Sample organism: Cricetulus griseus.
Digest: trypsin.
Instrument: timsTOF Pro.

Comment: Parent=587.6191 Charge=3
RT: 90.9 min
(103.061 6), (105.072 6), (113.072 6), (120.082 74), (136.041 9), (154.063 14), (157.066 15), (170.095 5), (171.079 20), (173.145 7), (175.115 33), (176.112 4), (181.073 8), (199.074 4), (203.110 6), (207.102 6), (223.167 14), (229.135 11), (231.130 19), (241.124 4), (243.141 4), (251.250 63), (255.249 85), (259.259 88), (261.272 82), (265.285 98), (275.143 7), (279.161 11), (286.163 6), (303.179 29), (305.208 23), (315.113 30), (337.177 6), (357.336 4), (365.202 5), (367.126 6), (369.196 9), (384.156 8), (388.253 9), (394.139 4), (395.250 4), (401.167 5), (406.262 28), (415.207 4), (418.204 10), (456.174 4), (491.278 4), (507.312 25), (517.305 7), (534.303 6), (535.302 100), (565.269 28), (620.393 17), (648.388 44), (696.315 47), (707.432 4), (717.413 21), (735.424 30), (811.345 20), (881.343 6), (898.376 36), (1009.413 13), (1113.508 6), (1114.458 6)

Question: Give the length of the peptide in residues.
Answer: Length: 12 residues.

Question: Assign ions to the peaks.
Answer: y2 at 303.18, y3 at 418.20, y4 at 565.27, y5 at 696.32, y6 at 811.35, y7 at 898.38, b1 at 406.26, b2 at 535.30, b3 at 648.39, b4 at 735.42, y7-NH3 at 881.34, y8-NH3 at 1009.41, b4-H2O at 717.41, a2 at 507.31, a3 at 620.39, immonium F at 120.08

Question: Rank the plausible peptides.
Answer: [TMTpro]-TELSQSDMFDQR - firm

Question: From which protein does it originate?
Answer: Eukaryotic peptide chain release factor subunit 1 (Etf1, A0A9J7FC62), residues 234 to 245; it is shared, with other genes numbering 2.

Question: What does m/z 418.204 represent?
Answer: That peak, m/z 418.204, is y3: the last 3 residues (DQR), charge 1+.

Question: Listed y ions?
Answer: y2, y3, y4, y5, y6 and y7.

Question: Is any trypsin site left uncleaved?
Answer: Missed cleavages: none.